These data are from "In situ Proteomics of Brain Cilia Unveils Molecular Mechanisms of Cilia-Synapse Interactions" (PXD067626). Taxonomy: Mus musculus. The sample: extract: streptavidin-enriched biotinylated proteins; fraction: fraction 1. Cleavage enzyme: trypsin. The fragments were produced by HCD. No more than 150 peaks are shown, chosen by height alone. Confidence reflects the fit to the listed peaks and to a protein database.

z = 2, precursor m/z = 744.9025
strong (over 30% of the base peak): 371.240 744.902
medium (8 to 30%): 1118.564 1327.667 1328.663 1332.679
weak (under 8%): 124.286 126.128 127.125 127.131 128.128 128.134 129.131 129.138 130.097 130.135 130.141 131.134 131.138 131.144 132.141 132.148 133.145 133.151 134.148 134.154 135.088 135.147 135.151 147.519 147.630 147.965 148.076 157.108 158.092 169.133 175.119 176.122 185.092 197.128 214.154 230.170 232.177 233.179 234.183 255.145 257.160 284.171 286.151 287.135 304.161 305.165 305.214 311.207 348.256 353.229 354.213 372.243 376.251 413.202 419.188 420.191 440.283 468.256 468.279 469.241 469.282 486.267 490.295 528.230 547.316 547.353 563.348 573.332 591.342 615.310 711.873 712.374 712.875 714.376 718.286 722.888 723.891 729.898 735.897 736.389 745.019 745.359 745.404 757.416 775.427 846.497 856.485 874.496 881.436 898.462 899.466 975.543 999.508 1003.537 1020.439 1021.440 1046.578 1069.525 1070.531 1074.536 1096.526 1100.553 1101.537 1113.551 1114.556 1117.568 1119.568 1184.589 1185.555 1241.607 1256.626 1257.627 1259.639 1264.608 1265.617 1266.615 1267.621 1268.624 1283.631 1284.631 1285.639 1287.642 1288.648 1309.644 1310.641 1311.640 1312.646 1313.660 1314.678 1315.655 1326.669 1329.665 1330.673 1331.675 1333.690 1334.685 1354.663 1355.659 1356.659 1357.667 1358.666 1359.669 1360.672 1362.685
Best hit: [TMTpro]-ANTPSVEDPVR (confident)
Elemental formula: C57[13C]7H106N16[15N]2O22
Calculated monoisotopic mass: 1487.7905 Da
Precursor error: -0.0 ppm
Intensity explained: 77%
Cleavages seen: 8 of 10
Source protein: Phospholipid phosphatase-related protein type 4 (Plppr4, Q7TME0)
Taxon: Mus musculus
Neutral mass: 1487.790 Da
Residues whose order the peaks leave open: P4-S5, P9-V10
Marked peaks:
y1 175.119
y3 371.240
y4 486.267
y5 615.310
y6 714.376
y8 898.462
y9 999.508
y10 1113.551
b1 376.251
b2 490.295
b3 591.342
b5 775.427
b6 874.496
b7 1003.537
b8 1118.564
b10 1314.678
y1-H2O 157.108
y1-NH3 158.092
y2-NH3 257.160
y3-H2O 353.229
y3-NH3 354.213
y4-H2O 468.256
y4-NH3 469.241
y8-NH3 881.436
y10-NH3 1096.526
b3-H2O 573.332
b5-H2O 757.416
b6-H2O 856.485
b8-H2O 1100.553
b8-NH3 1101.537
a1 348.256
a3 563.348
a6 846.497
a7 975.543
prec-H2O++ 735.897
prec-NH3++ 736.389
prec++ 744.902
int. PV-CO 169.133
int. PS 185.092
int. PV 197.128
int. PSVE 413.202
int. PSVED 528.230
cleaved tag 305.214
tag reporter 126.128
tag reporter 127.125
tag reporter 127.131
tag reporter 128.128
tag reporter 128.134
tag reporter 129.131
tag reporter 129.138
tag reporter 130.135
tag reporter 130.141
tag reporter 131.134
tag reporter 131.138
tag reporter 131.144
tag reporter 132.141
tag reporter 132.148
tag reporter 133.145
tag reporter 133.151
tag reporter 134.148
tag reporter 134.154
tag reporter 135.147
tag reporter 135.151
y1 iso1 176.122
y3 iso1 372.243
prec++ iso1 745.404
y8 iso1 899.466
y10 iso1 1114.556
b8 iso1 1119.568